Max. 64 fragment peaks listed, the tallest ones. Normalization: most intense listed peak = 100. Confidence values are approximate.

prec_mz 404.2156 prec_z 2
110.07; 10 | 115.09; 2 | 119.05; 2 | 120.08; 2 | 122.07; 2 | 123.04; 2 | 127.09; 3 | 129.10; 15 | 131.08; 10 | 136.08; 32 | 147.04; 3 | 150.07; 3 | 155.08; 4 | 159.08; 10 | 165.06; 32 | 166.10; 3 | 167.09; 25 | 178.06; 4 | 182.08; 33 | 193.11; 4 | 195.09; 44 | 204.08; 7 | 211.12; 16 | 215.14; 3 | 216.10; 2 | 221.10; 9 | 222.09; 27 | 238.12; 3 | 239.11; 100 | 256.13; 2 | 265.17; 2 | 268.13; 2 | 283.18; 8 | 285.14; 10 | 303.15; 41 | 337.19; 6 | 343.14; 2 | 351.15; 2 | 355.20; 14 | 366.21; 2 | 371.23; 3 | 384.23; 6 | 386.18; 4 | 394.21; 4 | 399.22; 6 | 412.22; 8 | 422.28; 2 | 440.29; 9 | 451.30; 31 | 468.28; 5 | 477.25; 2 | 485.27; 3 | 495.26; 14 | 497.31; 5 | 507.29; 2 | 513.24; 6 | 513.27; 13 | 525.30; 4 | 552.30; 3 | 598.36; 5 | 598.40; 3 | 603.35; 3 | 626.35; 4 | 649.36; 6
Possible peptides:
1. TGPKELY | very high
PTMs: none
Theoretical neutral mass: 806.4174 Da
Share of listed intensity explained: 29%
Backbone bonds with an ion: 5 of 6
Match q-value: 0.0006
Taxon: Caenorhabditis elegans
Observed mass: 806.417 Da
Peptide ends: one end was not made by the enzyme
Residues the ladder does not order: T1-G2
Annotated peaks: y1 at 182.08 | y4 at 552.30 | y5 at 649.36 | b2 at 159.08 | b3 at 256.13 | b4 at 384.23 | b5 at 513.27 | b6 at 626.35 | b3-H2O at 238.12 | b4-H2O at 366.21 | b5-H2O at 495.26 | a2 at 131.08 | a5 at 485.27 | a6 at 598.36 | internal-GPK at 283.18 | internal-PKE-H2O at 337.19 | internal-PKE at 355.20 | internal-KEL at 371.23 | internal-GPKE at 412.22 | internal-PKEL at 468.28 | imm Y at 136.08

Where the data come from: The sample analysed here came from Caenorhabditis elegans. The sample: strain: syp-4::ha(ie29); gfp::cosa-1(meIs8); genotype: HA-tagged SYP-4, GFP-tagged COSA-1; material: meiotic nuclei from germline; time: young adult (48 hours after L1); medium: peptone-enriched nematode growth medium with E. coli OP50; treatment: bait: anti-HA antibody (SYP-4::HA); extract: anti-HA immunoprecipitation, in-gel digestion. Cleaved with chymotrypsin.